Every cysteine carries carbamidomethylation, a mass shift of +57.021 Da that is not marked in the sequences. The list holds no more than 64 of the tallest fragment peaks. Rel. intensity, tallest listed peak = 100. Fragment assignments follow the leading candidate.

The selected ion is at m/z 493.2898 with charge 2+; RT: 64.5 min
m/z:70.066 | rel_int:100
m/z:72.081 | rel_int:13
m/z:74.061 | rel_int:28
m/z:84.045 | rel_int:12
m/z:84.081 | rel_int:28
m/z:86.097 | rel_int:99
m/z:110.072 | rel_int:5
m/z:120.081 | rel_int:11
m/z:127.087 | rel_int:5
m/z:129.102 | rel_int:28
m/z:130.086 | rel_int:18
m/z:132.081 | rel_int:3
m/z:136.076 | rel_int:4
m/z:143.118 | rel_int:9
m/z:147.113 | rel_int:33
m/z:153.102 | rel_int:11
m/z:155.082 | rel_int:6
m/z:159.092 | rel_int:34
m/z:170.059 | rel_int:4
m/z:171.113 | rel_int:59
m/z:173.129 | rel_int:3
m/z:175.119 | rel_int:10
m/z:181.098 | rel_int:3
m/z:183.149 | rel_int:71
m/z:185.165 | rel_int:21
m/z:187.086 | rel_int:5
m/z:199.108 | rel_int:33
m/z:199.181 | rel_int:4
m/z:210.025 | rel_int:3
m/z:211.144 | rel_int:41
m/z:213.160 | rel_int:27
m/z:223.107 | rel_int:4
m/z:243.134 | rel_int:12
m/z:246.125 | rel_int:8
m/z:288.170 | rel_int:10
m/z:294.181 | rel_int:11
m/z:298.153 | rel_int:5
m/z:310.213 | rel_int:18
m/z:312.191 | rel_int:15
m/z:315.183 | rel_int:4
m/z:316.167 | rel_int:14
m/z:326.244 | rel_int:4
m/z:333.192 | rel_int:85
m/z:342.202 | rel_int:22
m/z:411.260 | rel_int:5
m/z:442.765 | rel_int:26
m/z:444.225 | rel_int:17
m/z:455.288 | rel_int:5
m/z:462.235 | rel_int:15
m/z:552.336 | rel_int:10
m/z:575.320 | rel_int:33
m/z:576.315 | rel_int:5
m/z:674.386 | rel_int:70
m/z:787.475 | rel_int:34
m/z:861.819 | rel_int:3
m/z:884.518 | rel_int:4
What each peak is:
147.113	y(1)+ +K
333.192	y(2)+ +W
462.235	y(3)+ +E
575.320	y(4)+ +L
674.386	y(5)+ +V
787.475	y(6)+ +I
884.518	y(7)+ +P
442.765	y(7)++
199.108	b(2)+ +TP
312.191	b(3)+ +I
411.260	b(4)+ +V
129.102	y(1)-H2O+
130.086	y(1)-NH3+
315.183	y(2)-H2O+
316.167	y(2)-NH3+
444.225	y(3)-H2O+
181.098	b(2)-H2O+
294.181	b(3)-H2O+
74.061	a(1)+
171.113	a(2)+
183.149	int(PI-CO)
185.165	int(IV-CO)
211.144	int(PI)
213.160	int(IV)
243.134	int(LE)
310.213	int(PIV)
326.244	int(IVL)
342.202	int(VLE)
455.288	int(IVLE)
552.336	int(PIVLE)
70.066	imm P
72.081	imm V
84.045	imm E-H2O
84.081	imm K-NH3
86.097	imm L/I
159.092	imm W
Putative IDs:
#1 TPIVLEWK - 0.99
Calculated mass: 984.5644 Da
Error: +0.6 ppm
Share of listed intensity explained: 90%
Source protein: Uncharacterized protein (DPMN_060057, A0A9D4HFI7)
Protein positions: 368-375
Order not fixed by the main ion series: none

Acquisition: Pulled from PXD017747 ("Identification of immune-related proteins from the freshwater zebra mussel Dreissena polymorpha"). Derived from Dreissena polymorpha. Enzyme used for proteolysis: trypsin. Instrument = Q Exactive HF.